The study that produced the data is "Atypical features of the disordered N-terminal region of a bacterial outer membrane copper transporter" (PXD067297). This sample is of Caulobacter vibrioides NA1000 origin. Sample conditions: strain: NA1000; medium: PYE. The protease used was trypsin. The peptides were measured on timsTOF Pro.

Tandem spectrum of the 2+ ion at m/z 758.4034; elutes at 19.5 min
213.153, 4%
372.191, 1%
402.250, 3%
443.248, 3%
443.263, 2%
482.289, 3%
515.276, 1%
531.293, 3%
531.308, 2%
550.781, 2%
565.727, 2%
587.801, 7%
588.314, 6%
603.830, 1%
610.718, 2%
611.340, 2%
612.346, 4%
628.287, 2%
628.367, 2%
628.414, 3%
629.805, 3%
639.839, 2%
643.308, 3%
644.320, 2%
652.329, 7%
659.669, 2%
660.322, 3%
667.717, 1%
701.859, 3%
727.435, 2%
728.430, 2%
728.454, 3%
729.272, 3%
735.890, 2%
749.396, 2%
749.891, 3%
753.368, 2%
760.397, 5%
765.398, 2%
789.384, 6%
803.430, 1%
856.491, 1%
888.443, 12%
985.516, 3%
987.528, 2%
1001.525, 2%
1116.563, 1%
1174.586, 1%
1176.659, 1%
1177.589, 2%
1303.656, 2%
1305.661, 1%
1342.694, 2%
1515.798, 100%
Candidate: IVETK(cam)VEEEVQR (prob. 90%)
Mods: carbamidomethylation on K5
Molecular formula: C64H110N18O24
Error: -1.2 ppm
Intensity explained: 69%
Cleavages seen: 9 of 11
Taxon: Caulobacter vibrioides
Labelled peaks:
213.153, 4% "?"
372.191, 1% "?"
402.250, 3% "y3"
443.248, 3% "b4"
443.263, 2% "?"
482.289, 3% "?"
515.276, 1% "?"
531.293, 3% "y4"
531.308, 2% "?"
550.781, 2% "?"
565.727, 2% "?"
587.801, 7% "y9^2+"
588.314, 6% "?"
603.830, 1% "?"
610.718, 2% "?"
611.340, 2% "b5-NH3"
612.346, 4% "?"
628.287, 2% "?"
628.367, 2% "b5"
628.414, 3% "?"
629.805, 3% "?"
639.839, 2% "?"
643.308, 3% "y5-NH3"
644.320, 2% "?"
652.329, 7% "y10^2+"
659.669, 2% "?"
660.322, 3% "y5"
667.717, 1% "?"
701.859, 3% "y11^2+"
727.435, 2% "b6"
728.430, 2% "?"
728.454, 3% "?"
729.272, 3% "?"
735.890, 2% "?"
749.396, 2% "prec-H2O^2+"
749.891, 3% "prec-NH3^2+"
753.368, 2% "?"
760.397, 5% "?"
765.398, 2% "?"
789.384, 6% "y6"
803.430, 1% "?"
856.491, 1% "b7"
888.443, 12% "y7"
985.516, 3% "b8"
987.528, 2% "?"
1001.525, 2% "?"
1116.563, 1% "?"
1174.586, 1% "y9"
1176.659, 1% "?"
1177.589, 2% "?"
1303.656, 2% "y10"
1305.661, 1% "?"
1342.694, 2% "?"
1515.798, 100% "prec"